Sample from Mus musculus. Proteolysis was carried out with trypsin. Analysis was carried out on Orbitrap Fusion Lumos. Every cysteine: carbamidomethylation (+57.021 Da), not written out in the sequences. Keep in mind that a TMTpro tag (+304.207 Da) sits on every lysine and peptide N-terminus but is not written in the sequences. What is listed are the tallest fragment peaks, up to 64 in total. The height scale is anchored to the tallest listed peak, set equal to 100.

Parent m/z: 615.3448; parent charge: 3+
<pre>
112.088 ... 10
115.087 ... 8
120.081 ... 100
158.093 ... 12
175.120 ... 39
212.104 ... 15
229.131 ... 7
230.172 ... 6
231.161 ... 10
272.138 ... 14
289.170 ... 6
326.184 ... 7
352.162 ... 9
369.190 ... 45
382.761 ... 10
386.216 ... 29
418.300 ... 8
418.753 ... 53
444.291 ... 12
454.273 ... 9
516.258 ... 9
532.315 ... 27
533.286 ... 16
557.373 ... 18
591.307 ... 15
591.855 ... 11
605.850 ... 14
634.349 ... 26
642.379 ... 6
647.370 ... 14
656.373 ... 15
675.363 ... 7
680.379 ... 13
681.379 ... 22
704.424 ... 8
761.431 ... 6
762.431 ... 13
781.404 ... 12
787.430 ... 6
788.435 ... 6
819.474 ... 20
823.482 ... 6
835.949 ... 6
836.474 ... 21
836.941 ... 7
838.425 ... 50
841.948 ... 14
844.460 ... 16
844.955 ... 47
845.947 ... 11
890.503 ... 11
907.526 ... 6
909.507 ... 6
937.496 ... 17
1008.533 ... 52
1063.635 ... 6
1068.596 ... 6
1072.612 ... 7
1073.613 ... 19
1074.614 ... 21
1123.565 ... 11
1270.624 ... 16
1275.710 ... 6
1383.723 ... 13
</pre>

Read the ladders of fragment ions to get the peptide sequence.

The uncharged mass of the precursor at m/z 615.3448 (3+) is 1843.013 Da.

y fragments, read from the C-terminus, starting with one water and one proton (19.018):
y1 175.120: +156.102 = R
y3 386.216: +211.096 = a gap that could be N + P
y4 533.286: +147.070 = F
y6 781.404: +248.118 = a gap that could be F + T
y7 838.425: +57.021 = G
y8 937.496: +99.071 = V
y9 1008.533: +71.037 = A
y10 1123.565: +115.032 = D
y11 1270.624: +147.059 = F
y12 1383.723: +113.099 = L/I
Gap between the last y ion and the whole peptide (MH+): 460.30 = R with the terminal +304.21

For the b series, read from the N-terminus and start from a proton (1.007):
b? 907.526: +906.519 = a gap (residues unknown)
b? 1063.635: +156.109 = a gap that could be R, or G + V

Combined: RLFDAVG[248.118 Da]F[211.096 Da]R. These steps give only the mass of each gap. L = Leu or Ile.

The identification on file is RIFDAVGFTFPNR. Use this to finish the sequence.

FT accounts for the 248.118 gap (calc. 248.116).
PN accounts for the 211.096 gap (calc. 211.096).
Calculated mass 1843.007 Da; observed 1843.013 Da.

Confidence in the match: confident, 99%
Fragment matches: 112.088 imm. R-NH3; 120.081 imm. F; 158.093 y1-NH3; 175.120 y1; 212.104 PN internal; 231.161 b1++; 272.138 y2-NH3; 369.190 y3-NH3; 386.216 y3; 418.753 b4++; 454.273 b5++; 516.258 y4-NH3; 532.315 b7++; 533.286 y4; 557.373 b2-NH3; 605.850 b8++; 647.370 b9-H2O++; 656.373 b9++; 781.404 y6; 819.474 b4-NH3; 838.425 y7; 890.503 b5-NH3; 907.526 b5; 937.496 y8; 1008.533 y9; 1063.635 b7; 1123.565 y10; 1270.624 y11; 1383.723 y12